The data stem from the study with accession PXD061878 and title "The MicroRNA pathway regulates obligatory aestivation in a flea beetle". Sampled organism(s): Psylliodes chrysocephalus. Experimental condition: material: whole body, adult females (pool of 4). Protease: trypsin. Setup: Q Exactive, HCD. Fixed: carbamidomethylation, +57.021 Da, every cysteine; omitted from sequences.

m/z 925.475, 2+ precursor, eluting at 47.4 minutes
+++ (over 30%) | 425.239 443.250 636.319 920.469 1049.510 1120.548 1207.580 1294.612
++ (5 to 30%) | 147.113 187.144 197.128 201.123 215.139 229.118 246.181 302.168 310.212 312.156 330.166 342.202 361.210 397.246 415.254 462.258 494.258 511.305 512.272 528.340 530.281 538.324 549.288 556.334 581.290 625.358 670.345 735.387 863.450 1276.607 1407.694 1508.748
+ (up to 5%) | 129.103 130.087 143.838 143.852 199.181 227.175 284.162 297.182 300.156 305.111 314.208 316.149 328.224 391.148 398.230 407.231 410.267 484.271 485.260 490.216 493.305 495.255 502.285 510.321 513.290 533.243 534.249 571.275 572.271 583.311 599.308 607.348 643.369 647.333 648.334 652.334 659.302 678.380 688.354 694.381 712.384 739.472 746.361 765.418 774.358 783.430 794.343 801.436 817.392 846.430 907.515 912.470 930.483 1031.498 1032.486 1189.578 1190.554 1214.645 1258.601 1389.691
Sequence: IDITLSSAEGQVSSTDVK
Conf.: 99%
Molecular formula: C77H132N20O32 | Monoisotopic mass: 1848.9317 Da | Share of listed intensity explained: 83% | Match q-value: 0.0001
Annotation:
- y1, 147.113
- y2, 246.181
- y3, 361.210
- y4, 462.258
- y5, 549.288
- y6, 636.319
- y7, 735.387
- y8, 863.450
- y9, 920.469
- y10, 1049.510
- y11, 1120.548
- y12, 1207.580
- y13, 1294.612
- y14, 1407.694
- y15, 1508.748
- b2, 229.118
- b3, 342.202
- b4, 443.250
- b5, 556.334
- b6, 643.369
- b8, 801.436
- b9, 930.483
- y1-H2O, 129.103
- y1-NH3, 130.087
- y10-H2O, 1031.498
- y10-NH3, 1032.486
- y12-H2O, 1189.578
- y12-NH3, 1190.554
- y13-H2O, 1276.607
- y14-H2O, 1389.691
- y15-NH3++, 746.361
- b4-H2O, 425.239
- b5-H2O, 538.324
- b6-H2O, 625.358
- b7-H2O, 712.384
- b8-H2O, 783.430
- b9-H2O, 912.470
- a2, 201.123
- a3, 314.208
- a4, 415.254
- a5, 528.340
- int IT-CO, 187.144
- int IT-H2O, 197.128
- int IT, 215.139
- int TLS-H2O, 284.162
- int TLS, 302.168
- int ITL-H2O, 310.212
- int DIT-H2O, 312.156
- int TDV, 316.149
- int ITL, 328.224
- int DIT, 330.166
- int SSTD, 391.148